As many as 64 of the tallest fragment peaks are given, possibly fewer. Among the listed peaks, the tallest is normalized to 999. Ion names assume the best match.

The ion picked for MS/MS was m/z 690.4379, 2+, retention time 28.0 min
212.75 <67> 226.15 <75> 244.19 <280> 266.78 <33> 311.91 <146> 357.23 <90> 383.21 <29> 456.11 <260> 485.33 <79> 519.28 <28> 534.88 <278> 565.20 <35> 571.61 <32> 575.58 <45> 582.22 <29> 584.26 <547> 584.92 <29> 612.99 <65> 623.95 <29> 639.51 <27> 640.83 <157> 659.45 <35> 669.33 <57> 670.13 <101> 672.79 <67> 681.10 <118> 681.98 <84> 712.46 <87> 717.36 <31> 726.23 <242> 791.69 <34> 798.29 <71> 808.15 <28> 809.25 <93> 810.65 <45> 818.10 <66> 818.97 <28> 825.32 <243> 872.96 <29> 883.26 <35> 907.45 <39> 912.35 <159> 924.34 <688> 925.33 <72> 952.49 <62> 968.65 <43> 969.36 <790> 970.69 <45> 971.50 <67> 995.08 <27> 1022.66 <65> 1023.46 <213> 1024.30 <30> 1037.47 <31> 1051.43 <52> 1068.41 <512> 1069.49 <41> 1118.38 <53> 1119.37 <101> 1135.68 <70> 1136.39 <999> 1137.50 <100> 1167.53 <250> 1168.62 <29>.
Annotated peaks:
357.23 → y3 +LPK
456.11 → y4 +V
670.13 → y6 +VD
798.29 → y7 +K
912.35 → y8 +N
969.36 → y9 +G
1068.41 → y10 +V
534.88 → y10++
1167.53 → y11 +V
584.26 → y11++
640.83 → y12++ +L
311.91 → b3 +VLV
582.22 → b6 +VGN
809.25 → b8 +KV
924.34 → b9 +D
1023.46 → b10 +V
1136.39 → b11 +L
1051.43 → y10-NH3
565.20 → b6-NH3
383.21 → a4
681.10 → p-H2O++
925.33 → b9 isotope
1024.30 → b10 isotope
1069.49 → y10 isotope
1137.50 → b11 isotope
1168.62 → y11 isotope
Possible identities:
* VLVVGNKVDVLPK | 99%
Modified residues: none | Theoretical neutral mass: 1378.8548 Da | Error: +4.7 ppm | Bond coverage: 11 of 12 | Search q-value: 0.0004 | Source protein: Uncharacterized protein (C8U37_10199, A0A2T5IR23) | Location: 108-120 | Precursor neutral mass: 1378.861 Da | Residues whose order the peaks leave open: P12-K13

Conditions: The sample was sourced from Trichococcus patagoniensis. Recorded for this sample: strain: DSM 18806T; material: cells; treatment: growth at 0 °C; extract: French press lysate, in-gel tryptic digest; fraction: gel slice c. For digestion, trypsin was used. Acquisition details: instrument LTQ Orbitrap, fragmentation CID. Fragment tolerance: 0.5 m/z.